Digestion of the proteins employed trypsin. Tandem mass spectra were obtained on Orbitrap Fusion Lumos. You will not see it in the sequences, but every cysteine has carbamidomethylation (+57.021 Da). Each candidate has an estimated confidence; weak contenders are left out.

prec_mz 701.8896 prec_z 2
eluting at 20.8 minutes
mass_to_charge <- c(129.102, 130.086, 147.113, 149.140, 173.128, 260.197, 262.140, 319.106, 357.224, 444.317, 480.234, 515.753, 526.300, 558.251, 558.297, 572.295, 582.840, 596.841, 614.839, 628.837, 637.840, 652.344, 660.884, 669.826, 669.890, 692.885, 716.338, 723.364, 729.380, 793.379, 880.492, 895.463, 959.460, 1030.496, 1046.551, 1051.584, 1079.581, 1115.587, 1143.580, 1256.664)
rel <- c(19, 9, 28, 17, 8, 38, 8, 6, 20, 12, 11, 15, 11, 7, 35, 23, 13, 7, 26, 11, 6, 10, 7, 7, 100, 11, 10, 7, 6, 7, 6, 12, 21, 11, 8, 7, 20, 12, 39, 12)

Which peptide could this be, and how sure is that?
  TVRPM[+15.9949]DKDAILK (secure, 99%)

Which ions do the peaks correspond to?
129.10: y1-H2O, 130.09: y1-NH3, 147.11: y1, 173.13: a2, 260.20: y2, 357.22: b3, 444.32: y4, 480.23: b8++, 515.75: b9++, 572.30: b10++, 628.84: b11++, 652.34: b6-CH4SO, 669.89: precursor-CH4SO++, 692.89: precursor-H2O++, 716.34: b6, 895.46: b8-CH4SO, 959.46: b8, 1030.50: b9, 1046.55: y9, 1079.58: b10-CH4SO, 1115.59: a10, 1143.58: b10, 1256.66: b11

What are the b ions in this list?
b3, b6, b8, b9, b10 and b11.

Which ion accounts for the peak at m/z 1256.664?
The m/z 1256.664 peak is b11, meaning the first 11 residues (TVRPMDKDAIL), charge 1+.

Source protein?
Transketolase, central region (Fjoh_1475, A5FJW2), residues 237 to 248.

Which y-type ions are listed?
y1, y2, y4 and y9.